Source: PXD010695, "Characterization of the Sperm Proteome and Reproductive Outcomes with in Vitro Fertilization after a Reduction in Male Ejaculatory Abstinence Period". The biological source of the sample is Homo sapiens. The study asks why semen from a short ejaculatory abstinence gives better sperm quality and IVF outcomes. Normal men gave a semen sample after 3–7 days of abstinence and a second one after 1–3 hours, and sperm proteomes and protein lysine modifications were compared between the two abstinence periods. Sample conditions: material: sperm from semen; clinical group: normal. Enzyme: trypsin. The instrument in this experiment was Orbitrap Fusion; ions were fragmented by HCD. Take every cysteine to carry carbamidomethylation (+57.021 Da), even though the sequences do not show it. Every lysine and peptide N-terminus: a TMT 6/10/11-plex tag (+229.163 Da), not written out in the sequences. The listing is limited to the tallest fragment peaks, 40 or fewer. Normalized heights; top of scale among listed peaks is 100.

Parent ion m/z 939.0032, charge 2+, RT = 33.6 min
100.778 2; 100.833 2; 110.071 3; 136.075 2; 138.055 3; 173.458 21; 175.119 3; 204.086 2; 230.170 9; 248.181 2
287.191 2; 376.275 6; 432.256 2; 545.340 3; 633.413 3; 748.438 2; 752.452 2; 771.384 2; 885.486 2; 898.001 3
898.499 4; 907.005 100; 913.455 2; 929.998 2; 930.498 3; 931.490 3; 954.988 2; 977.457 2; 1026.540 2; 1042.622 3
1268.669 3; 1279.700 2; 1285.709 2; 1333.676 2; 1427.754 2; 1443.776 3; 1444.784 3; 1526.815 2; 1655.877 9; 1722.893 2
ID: GM(+15.99)GTNEAAIIEILSGR - 90%
Modifications: oxidation on M2
Chemical formula: C76[13C]4H138N21[15N]O27S
Monoisotopic mass: 1875.9927 Da
Mass error: -0.5 ppm
Share of listed intensity explained: 65%
Organism: Homo sapiens
Peak annotations: [(907.005, "precursor-CH4SO²⁺"), (230.170, "cleaved tag"), (1444.784, "y14 iso1"), (1268.669, "b11-CH4SO"), (1042.622, "y10"), (1443.776, "y14"), (175.119, "y1"), (930.498, "precursor-H2O²⁺ iso1"), (545.340, "y5"), (913.455, "b8-CH4SO"), (1285.709, "y12"), (977.457, "b8"), (771.384, "b6-CH4SO"), (432.256, "y4"), (1026.540, "b9-CH4SO"), (287.191, "b1"), (929.998, "precursor-H2O²⁺"), (1526.815, "y15-CH4SO")]